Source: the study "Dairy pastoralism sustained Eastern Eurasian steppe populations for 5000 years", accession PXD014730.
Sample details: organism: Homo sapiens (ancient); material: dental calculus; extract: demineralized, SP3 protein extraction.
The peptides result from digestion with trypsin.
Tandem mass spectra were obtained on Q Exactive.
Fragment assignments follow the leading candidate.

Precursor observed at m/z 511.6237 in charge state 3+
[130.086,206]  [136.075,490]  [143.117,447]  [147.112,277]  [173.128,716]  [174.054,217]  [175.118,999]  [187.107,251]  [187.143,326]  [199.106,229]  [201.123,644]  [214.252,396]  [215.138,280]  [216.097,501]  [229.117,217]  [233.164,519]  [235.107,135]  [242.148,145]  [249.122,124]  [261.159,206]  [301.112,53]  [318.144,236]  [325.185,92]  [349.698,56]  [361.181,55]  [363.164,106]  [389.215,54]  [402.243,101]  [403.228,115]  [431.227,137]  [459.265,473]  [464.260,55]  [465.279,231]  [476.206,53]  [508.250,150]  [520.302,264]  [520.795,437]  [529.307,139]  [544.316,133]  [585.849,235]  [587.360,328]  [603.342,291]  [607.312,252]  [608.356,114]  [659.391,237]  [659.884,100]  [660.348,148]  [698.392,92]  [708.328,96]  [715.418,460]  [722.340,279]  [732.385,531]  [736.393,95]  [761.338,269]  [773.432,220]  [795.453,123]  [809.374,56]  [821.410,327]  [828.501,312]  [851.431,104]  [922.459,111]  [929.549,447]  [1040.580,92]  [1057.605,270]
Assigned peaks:
175.118 → y1+
216.097 → b2+
349.698 → y6-NH3++
363.164 → b3+
389.215 → int(FLQ)
402.243 → y3+
459.265 → y4+
465.279 → y8++
520.302 → y9-H2O++
520.795 → y9-NH3++
529.307 → y9++
585.849 → y10++
587.360 → y5+
698.392 → y6-NH3+
715.418 → y6+
828.501 → y7+
929.549 → y8+
1040.580 → y9-NH3+
1057.605 → y9+
Peptide matches:
1. TNFLQTLQKGQVR (confidence 99%)
Mods: none
Calculated monoisotopic mass: 1531.8471 Da
Order not fixed by the main ion series: T1-N2, Q11-V12